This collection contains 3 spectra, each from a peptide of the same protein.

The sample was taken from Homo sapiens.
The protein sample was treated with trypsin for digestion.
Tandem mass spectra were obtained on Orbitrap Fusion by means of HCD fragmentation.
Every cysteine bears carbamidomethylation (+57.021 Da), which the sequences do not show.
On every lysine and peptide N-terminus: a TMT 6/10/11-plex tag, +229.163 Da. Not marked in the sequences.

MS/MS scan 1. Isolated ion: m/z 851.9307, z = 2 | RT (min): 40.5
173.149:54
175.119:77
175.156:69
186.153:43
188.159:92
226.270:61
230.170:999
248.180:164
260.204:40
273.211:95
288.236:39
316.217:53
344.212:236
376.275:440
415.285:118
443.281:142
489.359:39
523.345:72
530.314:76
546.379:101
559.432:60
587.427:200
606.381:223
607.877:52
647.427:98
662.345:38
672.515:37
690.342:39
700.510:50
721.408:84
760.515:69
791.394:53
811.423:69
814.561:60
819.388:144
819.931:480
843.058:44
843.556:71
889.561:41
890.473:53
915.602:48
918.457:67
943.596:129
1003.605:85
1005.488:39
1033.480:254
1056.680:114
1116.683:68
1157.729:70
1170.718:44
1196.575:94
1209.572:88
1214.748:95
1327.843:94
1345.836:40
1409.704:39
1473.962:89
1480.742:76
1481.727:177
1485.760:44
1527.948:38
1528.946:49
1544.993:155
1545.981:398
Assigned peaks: y1+ +K (376.275) | y2+ +F (523.345) | b1+ +N (344.212) | b2+ +V (443.281) | b3+ +S (530.314) | b4+ +C (690.342) | b5+ +E (819.388) | b6+ +V (918.457) | b7+ +D (1033.480) | y3-CH4SO+ (606.381) | y4-CH4SO+ (721.408) | y8-CH4SO+ (1196.575) | a1+ (316.217) | a2+ (415.285) | a4+ (662.345) | a5+ (791.394) | a7+ (1005.488) | precursor-CH4SO++ (819.931) | intact tag (230.170)
Peptide call: NVSCEVDM(ox)FK 99%

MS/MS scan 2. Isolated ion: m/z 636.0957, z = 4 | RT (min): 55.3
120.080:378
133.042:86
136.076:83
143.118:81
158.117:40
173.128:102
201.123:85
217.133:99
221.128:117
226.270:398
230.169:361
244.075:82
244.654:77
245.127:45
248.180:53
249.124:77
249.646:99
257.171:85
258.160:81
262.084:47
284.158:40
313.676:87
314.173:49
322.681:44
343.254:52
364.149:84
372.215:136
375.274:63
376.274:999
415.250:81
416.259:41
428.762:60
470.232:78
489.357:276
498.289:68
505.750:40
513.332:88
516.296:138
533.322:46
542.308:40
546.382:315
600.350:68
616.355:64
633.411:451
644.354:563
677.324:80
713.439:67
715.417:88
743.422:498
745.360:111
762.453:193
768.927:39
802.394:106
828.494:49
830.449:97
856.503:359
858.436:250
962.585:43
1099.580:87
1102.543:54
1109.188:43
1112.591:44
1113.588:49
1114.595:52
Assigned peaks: y1+ +K (376.274) | y2+ +I (489.357) | y3+ +G (546.382) | y4+ +S (633.411) | y5+ +E (762.453) | b2+ +GQ (415.250) | b3+ +T (516.296) | b4+ +Q (644.354) | b5+ +V (743.422) | b6+ +L (856.503) | b3-H2O+ (498.289) | b8-H2O+ (1099.580) | int. TV-CO (173.128) | int. TV (201.123) | int. TF-CO (221.128) | int. CT-H2O (244.075) | int. TF (249.124) | int. CT (262.084) | int. TFD (364.149) | F immonium (120.080) | C(cam) immonium (133.042) | intact tag (230.169)
Peptide call: GQTQVLCTVTFDSLESGIK 99%

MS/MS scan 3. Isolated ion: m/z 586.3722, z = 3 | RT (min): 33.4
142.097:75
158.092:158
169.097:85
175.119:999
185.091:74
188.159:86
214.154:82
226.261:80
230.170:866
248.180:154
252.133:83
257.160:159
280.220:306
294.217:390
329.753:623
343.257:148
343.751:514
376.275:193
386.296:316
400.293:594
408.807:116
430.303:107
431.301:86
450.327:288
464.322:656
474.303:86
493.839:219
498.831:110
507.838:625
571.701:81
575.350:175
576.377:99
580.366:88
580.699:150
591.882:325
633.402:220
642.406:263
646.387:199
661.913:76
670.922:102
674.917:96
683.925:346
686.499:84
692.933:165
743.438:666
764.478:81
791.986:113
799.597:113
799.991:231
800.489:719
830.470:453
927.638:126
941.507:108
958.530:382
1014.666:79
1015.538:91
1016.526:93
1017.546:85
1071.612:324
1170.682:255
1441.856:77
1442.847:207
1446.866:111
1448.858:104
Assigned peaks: y1+ +R (175.119) | y4+ +TVV (474.303) | y5+ +T (575.350) | y6+ +A (646.387) | y7+ +P (743.438) | y8+ +S (830.470) | y9+ +Q (958.530) | y10+ +L (1071.612) | y11+ +V (1170.682) | b1++ +K (294.217) | b2+ +V (686.499) | b2++ (343.751) | b3++ +L (400.293) | b4+ +Q (927.638) | b4++ (464.322) | b5+ +S (1014.666) | b5++ (507.838) | b7++ +PA (591.882) | b8++ +T (642.406) | b9++ +T (692.933) | y1-NH3+ (158.092) | y2-NH3+ (257.160) | y9-NH3+ (941.507) | b5-H2O++ (498.831) | b8-H2O++ (633.402) | b9-H2O++ (683.925) | precursor-H2O+++ (580.366) | precursor-NH3+++ (580.699) | int. PA (169.097) | int. SP (185.091) | intact tag (230.170)
Peptide call: KVLQSPATTVVR 99%

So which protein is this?
Polyribonucleotide nucleotidyltransferase 1, mitochondrial (PNPT1, Q8TCS8).

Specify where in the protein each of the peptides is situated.
NVSCEVDMFK (369-378), GQTQVLCTVTFDSLESGIK (389-407), KVLQSPATTVVR (750-761).

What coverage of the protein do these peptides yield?
covered=41; length=783 residues; coverage=5%